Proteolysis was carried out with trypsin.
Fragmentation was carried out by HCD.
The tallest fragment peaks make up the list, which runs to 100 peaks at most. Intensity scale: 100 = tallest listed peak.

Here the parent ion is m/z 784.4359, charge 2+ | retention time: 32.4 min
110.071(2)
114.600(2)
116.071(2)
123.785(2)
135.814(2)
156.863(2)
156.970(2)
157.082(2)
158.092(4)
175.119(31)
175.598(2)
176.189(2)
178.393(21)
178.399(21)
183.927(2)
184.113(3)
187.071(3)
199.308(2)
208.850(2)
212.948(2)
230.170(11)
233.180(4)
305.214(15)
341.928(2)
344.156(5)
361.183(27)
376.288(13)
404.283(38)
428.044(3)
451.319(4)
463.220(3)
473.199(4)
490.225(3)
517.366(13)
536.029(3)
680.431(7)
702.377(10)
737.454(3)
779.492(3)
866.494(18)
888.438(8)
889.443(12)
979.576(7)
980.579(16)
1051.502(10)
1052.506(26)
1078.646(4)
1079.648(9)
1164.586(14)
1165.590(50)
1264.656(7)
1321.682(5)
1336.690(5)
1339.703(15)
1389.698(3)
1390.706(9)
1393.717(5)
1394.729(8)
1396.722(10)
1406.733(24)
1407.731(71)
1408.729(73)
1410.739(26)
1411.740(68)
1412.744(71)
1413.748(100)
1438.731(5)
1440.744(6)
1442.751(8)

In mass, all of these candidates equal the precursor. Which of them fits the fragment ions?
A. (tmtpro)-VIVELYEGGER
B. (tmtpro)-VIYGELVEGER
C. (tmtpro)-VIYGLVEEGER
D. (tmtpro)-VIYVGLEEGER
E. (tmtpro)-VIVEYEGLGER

Answer: B, (tmtpro)-VIYGELVEGER. b and y ions matched in the spectrum: 6 for A, 14 for B, 11 for C, 11 for D and 6 for E.

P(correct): 0.99
Annotation:
m/z 158.092: y(1)-NH3
m/z 175.119: y(1)
m/z 305.214: whole tag
m/z 344.156: y(3)-NH3
m/z 361.183: y(3)
m/z 376.288: a(1)
m/z 404.283: b(1)
m/z 463.220: int. IYGE
m/z 473.199: y(4)-NH3
m/z 490.225: y(4)
m/z 517.366: b(2)
m/z 680.431: b(3)
m/z 702.377: y(6)
m/z 737.454: b(4)
m/z 866.494: b(5)
m/z 888.438: y(8)
m/z 979.576: b(6)
m/z 1051.502: y(9)
m/z 1078.646: b(7)
m/z 1164.586: y(10)